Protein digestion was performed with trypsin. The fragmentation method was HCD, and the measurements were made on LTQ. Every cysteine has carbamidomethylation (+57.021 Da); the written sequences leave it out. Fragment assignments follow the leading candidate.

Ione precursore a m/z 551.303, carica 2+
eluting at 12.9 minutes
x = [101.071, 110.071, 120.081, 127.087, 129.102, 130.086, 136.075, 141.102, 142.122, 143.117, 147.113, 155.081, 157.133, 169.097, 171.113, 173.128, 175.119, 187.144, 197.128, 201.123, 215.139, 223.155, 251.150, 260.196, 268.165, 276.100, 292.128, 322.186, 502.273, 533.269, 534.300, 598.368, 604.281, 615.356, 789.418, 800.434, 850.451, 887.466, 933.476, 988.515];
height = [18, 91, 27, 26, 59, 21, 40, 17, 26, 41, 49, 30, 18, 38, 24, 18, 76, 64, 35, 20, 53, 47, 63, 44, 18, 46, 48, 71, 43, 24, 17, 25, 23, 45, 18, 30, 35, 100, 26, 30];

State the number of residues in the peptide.
A total of 11 residues.

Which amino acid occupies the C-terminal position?
That is arginine (R).

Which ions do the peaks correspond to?
Imm-Q = 101.071 | y1 = 175.119 | a2 = 187.144 | b2-H2O = 197.128 | b2 = 215.139 | y5 = 502.273 | y6 = 615.356 | y8 = 800.434 | y9 = 887.466 | y10 = 988.515

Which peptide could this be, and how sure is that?
ITSGQLNAAAR
Certainty: 99%

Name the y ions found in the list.
y1, y5, y6, y8, y9 and y10.

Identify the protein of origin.
Vesicle transport v-SNARE 11 (VTI11, Q9SEL6), residues 91 to 101 (shared; other genes: 2).